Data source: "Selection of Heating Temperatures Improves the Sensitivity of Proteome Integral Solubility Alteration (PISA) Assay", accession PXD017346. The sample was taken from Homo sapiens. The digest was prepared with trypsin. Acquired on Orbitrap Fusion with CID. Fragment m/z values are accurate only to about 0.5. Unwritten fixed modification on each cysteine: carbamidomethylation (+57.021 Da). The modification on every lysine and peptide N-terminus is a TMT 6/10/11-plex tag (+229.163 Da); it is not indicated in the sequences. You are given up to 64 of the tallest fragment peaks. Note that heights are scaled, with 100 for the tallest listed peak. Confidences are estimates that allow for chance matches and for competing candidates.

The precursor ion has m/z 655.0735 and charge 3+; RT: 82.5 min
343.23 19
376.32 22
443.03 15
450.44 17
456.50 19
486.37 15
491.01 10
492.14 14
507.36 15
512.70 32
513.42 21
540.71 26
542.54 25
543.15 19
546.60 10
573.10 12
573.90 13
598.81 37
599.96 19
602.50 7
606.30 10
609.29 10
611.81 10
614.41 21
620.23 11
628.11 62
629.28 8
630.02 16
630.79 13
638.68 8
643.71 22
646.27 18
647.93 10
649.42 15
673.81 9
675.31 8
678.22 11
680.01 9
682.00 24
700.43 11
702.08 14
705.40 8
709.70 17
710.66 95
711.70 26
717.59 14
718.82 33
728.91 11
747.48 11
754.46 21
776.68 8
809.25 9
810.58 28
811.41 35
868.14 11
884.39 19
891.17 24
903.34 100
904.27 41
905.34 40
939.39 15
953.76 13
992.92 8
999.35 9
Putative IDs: unidentified
Neutral mass: 1962.199 Da